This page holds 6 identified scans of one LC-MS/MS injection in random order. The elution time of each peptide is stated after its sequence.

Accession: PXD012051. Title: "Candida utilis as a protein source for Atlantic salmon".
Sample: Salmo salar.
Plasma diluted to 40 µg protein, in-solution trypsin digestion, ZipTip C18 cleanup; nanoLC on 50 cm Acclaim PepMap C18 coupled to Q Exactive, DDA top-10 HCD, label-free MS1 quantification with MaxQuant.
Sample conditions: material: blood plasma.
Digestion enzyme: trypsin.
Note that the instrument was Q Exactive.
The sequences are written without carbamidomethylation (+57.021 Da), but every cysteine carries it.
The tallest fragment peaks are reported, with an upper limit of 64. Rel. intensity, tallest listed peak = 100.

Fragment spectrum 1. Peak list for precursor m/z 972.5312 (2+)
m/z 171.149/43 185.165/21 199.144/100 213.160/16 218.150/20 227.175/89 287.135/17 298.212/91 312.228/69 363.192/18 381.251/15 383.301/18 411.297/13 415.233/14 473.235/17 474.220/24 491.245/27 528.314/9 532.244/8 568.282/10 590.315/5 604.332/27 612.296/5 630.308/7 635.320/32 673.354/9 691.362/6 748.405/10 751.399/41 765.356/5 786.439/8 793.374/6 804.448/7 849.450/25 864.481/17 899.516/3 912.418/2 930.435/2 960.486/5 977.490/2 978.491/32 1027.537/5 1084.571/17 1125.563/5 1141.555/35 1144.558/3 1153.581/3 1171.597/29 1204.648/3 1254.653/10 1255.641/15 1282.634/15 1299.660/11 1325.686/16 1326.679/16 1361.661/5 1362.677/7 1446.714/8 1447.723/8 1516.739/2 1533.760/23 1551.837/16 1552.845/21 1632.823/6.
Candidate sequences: {"VVLVSFQSGYIFIQTDK": "99%"}
Labelled peaks: 363.192 [y3] | 491.245 [y4] | 604.332 [y5] | 751.399 [y6] | 864.481 [y7] | 1027.537 [y8] | 1084.571 [y9] | 1171.597 [y10] | 1299.660 [y11] | 1446.714 [y12] | 1533.760 [y13] | 1632.823 [y14] | 199.144 [b2] | 312.228 [b3] | 411.297 [b4] | 473.235 [y4-H2O] | 474.220 [y4-NH3] | 1153.581 [y10-H2O] | 1282.634 [y11-NH3] | 1516.739 [y13-NH3] | 171.149 [a2] | 383.301 [a4] | 185.165 [VL-CO internal] | 213.160 [VL internal] | 1447.723 [y12 isotope]
Eluted at 121.7 min

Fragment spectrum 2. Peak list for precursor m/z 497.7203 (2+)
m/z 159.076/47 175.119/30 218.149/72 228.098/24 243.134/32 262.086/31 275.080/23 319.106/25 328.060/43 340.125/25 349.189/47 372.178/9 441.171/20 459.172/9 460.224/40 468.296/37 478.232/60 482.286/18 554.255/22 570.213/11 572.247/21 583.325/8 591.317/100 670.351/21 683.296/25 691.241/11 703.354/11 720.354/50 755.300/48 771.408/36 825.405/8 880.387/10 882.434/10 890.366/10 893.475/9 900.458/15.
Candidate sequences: {"NCEIEMAK": "99%"}
Labelled peaks: 218.149 [y2] | 349.189 [y3] | 478.232 [y4] | 591.317 [y5] | 720.354 [y6] | 880.387 [y7] | 275.080 [b2] | 460.224 [y4-H2O] | 372.178 [EIE internal]
Eluted at 30.5 min

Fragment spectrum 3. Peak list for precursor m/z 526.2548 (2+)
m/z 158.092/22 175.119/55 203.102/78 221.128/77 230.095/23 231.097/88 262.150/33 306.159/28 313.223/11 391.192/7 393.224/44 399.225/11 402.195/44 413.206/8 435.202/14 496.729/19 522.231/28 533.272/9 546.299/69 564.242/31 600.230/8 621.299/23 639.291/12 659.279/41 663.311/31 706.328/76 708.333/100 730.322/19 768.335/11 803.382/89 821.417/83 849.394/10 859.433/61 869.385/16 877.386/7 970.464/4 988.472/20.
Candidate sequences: {"TEISVMESR": "90%"}
Labelled peaks: 175.119 [y1] | 262.150 [y2] | 391.192 [y3] | 522.231 [y4] | 621.299 [y5] | 708.333 [y6] | 821.417 [y7] | 231.097 [b2] | 158.092 [y1-NH3] | 413.206 [b4-H2O] | 203.102 [a2]
Eluted at 44.5 min

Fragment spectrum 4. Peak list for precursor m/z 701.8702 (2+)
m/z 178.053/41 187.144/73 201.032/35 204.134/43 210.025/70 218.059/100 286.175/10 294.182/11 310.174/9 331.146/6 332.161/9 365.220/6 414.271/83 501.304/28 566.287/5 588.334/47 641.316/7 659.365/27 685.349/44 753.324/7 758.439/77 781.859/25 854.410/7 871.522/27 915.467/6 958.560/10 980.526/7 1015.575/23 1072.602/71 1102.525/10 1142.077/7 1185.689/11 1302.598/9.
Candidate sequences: {"GCLGGSIGISSPIGK": "99%"}
Labelled peaks: 204.134 [y2] | 414.271 [y4] | 501.304 [y5] | 588.334 [y6] | 758.439 [y8] | 871.522 [y9] | 958.560 [y10] | 1015.575 [y11] | 1072.602 [y12] | 1185.689 [y13] | 218.059 [b2] | 331.146 [b3]
Eluted at 73.4 min

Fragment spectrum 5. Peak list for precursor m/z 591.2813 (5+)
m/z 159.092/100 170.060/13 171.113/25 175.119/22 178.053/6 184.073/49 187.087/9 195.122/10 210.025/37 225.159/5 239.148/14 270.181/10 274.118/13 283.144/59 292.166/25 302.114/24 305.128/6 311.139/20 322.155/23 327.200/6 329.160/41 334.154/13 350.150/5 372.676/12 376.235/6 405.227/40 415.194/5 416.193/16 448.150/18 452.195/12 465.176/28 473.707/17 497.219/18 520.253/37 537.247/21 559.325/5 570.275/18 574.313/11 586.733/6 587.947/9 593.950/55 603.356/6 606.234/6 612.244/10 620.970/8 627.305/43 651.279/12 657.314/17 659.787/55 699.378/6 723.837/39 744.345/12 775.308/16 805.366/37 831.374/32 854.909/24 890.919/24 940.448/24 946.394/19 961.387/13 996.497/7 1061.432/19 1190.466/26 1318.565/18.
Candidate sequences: {"YFWYDWIVAVYKKEDDSSHDMVR": "99%"}
Labelled peaks: 175.119 [y1] | 405.227 [y3] | 520.253 [y4] | 657.314 [y5] | 329.160 [y5++] | 744.345 [y6] | 372.676 [y6++] | 831.374 [y7] | 416.193 [y7++] | 946.394 [y8] | 473.707 [y8++] | 1061.432 [y9] | 1190.466 [y10] | 1318.565 [y11] | 659.787 [y11++] | 723.837 [y12++] | 805.366 [y13++] | 537.247 [y13+++] | 854.909 [y14++] | 570.275 [y14+++] | 593.950 [y15+++] | 996.497 [y17++] | 311.139 [b2] | 497.219 [b3] | 775.308 [b5] | 961.387 [b6] | 586.733 [y10-H2O++] | 651.279 [y11-NH3++] | 283.144 [a2] | 171.113 [VA internal] | 270.181 [VAV internal] | 274.118 [DW-CO internal] | 292.166 [YK internal] | 302.114 [DW internal] | 322.155 [WY-CO internal] | 334.154 [FW internal] | 350.150 [WY internal] | 415.194 [DWI internal] | 465.176 [WYD internal] | 612.244 [FWYD internal] | 159.092 [imm(W)]
Eluted at 123.1 min

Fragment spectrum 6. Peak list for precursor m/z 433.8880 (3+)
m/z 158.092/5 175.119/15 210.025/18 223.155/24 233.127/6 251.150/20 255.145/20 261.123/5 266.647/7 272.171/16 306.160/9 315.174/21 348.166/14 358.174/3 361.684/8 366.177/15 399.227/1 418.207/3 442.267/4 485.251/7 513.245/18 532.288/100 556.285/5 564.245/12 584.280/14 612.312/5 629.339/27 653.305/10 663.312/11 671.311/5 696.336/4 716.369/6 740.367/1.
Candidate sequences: {"HIDFASPPYPR": "99%"}
Labelled peaks: 175.119 [y1] | 272.171 [y2] | 532.288 [y4] | 266.647 [y4++] | 629.339 [y5] | 315.174 [y5++] | 716.369 [y6] | 251.150 [b2] | 366.177 [b3] | 513.245 [b4] | 584.280 [b5] | 671.311 [b6] | 158.092 [y1-NH3] | 255.145 [y2-NH3] | 418.207 [y3-NH3] | 612.312 [y5-NH3] | 348.166 [b3-H2O] | 653.305 [b6-H2O] | 223.155 [a2] | 485.251 [a4] | 556.285 [a5] | 233.127 [PY-CO internal] | 261.123 [PY internal] | 358.174 [PPY internal]
Eluted at 58.0 min